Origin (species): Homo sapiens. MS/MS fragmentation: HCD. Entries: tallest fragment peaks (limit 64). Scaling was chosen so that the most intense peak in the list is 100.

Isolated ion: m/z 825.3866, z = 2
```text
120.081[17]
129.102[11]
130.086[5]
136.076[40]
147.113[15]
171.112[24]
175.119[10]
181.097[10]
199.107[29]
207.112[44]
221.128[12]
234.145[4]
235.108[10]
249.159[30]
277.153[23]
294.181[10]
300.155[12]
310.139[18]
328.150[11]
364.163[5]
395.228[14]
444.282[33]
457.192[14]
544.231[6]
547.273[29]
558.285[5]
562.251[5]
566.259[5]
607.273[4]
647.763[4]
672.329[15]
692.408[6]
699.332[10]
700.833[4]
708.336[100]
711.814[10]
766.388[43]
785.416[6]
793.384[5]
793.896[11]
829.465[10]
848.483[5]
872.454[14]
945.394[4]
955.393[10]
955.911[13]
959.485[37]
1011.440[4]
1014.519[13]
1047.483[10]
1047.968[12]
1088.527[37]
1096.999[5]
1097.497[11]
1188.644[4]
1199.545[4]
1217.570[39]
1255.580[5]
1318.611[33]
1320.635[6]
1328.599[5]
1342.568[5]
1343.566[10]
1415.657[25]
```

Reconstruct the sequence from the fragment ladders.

The precursor ion (m/z 825.3866, charge 2+) has a neutral mass of 1648.759 Da.

y fragments, read from the C-terminus, starting with one water and one proton (19.018):
y1 147.113: +128.095 = K
y2 294.181: +147.068 = F
y3 395.228: +101.047 = T
y4 558.285: +163.057 = Y
y5 672.329: +114.044 = N
y6 785.416: +113.087 = L/I
y7 872.454: +87.038 = S
y8 959.485: +87.031 = S
y9 1088.527: +129.042 = E
y10 1217.570: +129.043 = E
y11 1318.611: +101.041 = T
y12 1415.657: +97.046 = P
Step from the last y ion to MH+: 234.11 = a gap consistent with A + Y, or F + S, or H + P

b ladder as read from the N-terminus, with a proton (1.007) as the base:
b2 235.108: +234.101 = a gap consistent with A + Y, or F + S, or H + P
b? 562.251: +327.143 = a stretch of undetermined residues

Reading, N- to C-terminus: [gap 234.101]PTEESSLNYTFK (unresolved stretches are given as masses). L is written for L/I.

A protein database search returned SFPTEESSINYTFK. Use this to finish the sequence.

SF accounts for the 234.101 gap (calc. 234.100).
Total: 1648.762 Da calculated, 1648.759 Da from the precursor.

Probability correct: 99%
Labelled peaks:
147.113: y1 +K
294.181: y2 +F
395.228: y3 +T
558.285: y4 +Y
672.329: y5 +N
785.416: y6 +I
872.454: y7 +S
959.485: y8 +S
1088.527: y9 +E
1217.570: y10 +E
1318.611: y11 +T
1415.657: y12 +P
708.336: y12(2+)
235.108: b2 +SF
562.251: b5 +PTE
129.102: y1-H2O
130.086: y1-NH3
277.153: y2-NH3
1199.545: y10-H2O
699.332: y12-H2O(2+)
544.231: b5-H2O
207.112: a2
171.112: int PT-CO
181.097: int PT-H2O
199.107: int PT
310.139: int PTE-H2O
328.150: int PTE
457.192: int PTEE
120.081: F immonium
136.076: Y immonium